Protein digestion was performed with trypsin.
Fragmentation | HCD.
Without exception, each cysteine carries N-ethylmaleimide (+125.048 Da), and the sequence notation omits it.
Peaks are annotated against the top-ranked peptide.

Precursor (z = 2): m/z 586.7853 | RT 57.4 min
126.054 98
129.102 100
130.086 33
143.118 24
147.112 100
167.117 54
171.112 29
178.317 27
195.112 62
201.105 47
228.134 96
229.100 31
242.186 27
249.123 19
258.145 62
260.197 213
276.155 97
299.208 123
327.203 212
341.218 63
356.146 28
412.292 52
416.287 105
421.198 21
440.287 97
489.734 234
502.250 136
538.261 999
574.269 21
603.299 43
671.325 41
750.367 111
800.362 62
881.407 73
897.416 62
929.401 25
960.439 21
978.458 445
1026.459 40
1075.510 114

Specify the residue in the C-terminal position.
K (lysine).

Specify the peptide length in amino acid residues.
10 residues in total.

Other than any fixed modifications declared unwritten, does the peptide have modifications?
No, none.

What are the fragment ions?
147.112: y1
276.155: y2
502.250: y4
603.299: y5
750.367: y6
881.407: y7
978.458: y8
489.734: y8²⁺
1075.510: y9
538.261: y9²⁺
195.112: b2
671.325: b6
897.416: b8
1026.459: b9
129.102: y1-H2O
130.086: y1-NH3
258.145: y2-H2O
167.117: a2
201.105: int. PM-CO
229.100: int. PM
249.123: int. FT
356.146: int. PEE
574.269: int. PPMFT

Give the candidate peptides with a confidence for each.
PPPMFTPEEK 0.99